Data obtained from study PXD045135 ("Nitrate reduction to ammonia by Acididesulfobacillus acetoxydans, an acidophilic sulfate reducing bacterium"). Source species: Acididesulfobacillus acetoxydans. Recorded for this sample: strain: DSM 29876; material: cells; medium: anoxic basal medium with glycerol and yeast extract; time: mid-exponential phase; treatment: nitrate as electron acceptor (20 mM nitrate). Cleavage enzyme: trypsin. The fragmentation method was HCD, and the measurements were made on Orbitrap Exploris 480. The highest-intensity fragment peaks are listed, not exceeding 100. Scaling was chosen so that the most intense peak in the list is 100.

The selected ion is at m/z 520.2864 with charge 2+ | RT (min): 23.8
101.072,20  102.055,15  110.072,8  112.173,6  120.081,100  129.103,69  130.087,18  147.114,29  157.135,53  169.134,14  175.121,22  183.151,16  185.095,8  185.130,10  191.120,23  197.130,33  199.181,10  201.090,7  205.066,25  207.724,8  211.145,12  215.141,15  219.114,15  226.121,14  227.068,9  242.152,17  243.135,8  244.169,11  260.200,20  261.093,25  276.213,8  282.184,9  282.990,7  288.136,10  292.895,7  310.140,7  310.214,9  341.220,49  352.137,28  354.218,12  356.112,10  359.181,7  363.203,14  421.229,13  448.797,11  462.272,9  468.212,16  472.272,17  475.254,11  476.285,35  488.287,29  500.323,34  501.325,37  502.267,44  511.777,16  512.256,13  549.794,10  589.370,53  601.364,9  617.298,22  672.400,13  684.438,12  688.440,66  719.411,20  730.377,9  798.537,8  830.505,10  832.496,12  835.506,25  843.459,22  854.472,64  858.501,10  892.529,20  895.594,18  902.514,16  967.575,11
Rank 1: M[+15.9949]GFVIITSR
Assignment confidence: 99%
Runners-up: none found
Mods: oxidation on M1
Calculated monoisotopic mass: 1038.5532 Da
Error: +4.8 ppm
Matched intensity: 29%
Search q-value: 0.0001
Source protein: 4Fe-4S ferredoxin-type, iron-sulphur binding domain protein (DEACI_1012, A0A8S0W772)
Location: 5-13
Precursor neutral mass: 1038.558 Da
Residues whose order the peaks leave open: T7-S8
Explained peaks: 120.08 -> F immonium | 175.12 -> y1+ | 205.07 -> b2+ | 288.14 -> b3-CH4SO+ | 352.14 -> b3+ | 363.20 -> y3+ | 476.29 -> y4+ | 488.29 -> prec-CH4SO++ | 511.78 -> prec-NH3++ | 589.37 -> y5+ | 688.44 -> y6+ | 835.51 -> y7+ | 892.53 -> y8+